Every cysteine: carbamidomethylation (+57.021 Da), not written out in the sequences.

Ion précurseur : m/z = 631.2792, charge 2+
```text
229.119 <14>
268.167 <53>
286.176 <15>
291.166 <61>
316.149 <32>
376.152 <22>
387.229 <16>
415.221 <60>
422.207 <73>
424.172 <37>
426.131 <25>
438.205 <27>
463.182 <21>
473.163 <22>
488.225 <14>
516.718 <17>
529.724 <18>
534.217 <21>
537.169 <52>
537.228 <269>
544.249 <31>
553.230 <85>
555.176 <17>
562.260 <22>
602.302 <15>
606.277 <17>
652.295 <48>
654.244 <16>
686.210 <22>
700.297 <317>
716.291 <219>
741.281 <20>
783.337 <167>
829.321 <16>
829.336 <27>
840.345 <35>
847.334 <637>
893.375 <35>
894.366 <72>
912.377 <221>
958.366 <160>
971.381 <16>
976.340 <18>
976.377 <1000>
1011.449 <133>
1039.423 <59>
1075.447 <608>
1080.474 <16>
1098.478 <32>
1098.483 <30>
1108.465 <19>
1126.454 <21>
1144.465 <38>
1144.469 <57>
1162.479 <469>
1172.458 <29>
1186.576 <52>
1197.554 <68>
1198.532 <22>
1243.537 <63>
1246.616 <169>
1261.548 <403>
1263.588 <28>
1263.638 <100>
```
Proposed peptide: VSVEM(+15.99)YDMSGK
How sure: very high
Chemical formula: C52H84N12O20S2; Precursor mass error: +5.7 ppm; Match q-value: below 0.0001; Observed mass: 1260.544 Da; Residues whose order the peaks leave open: S9-K11
Fragment annotation: 976.377 [y8], 847.334 [y7], 1075.447 [y9], 1162.479 [y10], 1261.548 [prec], 700.297 [y6], 537.228 [y5], 912.377 [y8-CH4SO], 783.337 [y7-CH4SO], 958.366 [y8-H2O], 1011.449 [y9-CH4SO], 422.207 [y4], 291.166 [y3], 415.221 [b4], 268.167 [b3-H2O], 1144.465 [y10-H2O], 424.172 [y7^2], 840.345 [b7], 316.149 [internal SVE], 1098.478 [y10-CH4SO], 544.249 [b5-H2O], 426.131 [internal M(+15.99)YD], 376.152 [internal VEM(+15.99)], 562.260 [b5], 555.176 [internal EM(+15.99)YD], 829.321 [y7-H2O], 971.381 [b8], 286.176 [b3], 229.119 [internal VE]

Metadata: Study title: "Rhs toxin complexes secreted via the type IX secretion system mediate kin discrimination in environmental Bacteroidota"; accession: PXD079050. Material from Chryseobacterium nematophagum was analysed. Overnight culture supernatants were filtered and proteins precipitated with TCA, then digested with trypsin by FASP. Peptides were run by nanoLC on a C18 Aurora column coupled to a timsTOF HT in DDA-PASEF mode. Conditions of this sample: material: culture supernatant (secreted proteins); genotype: wild type; time: overnight culture; extract: TCA precipitation. The peptides come from proteins digested with trypsin. The experiment used timsTOF HT as its mass spectrometer.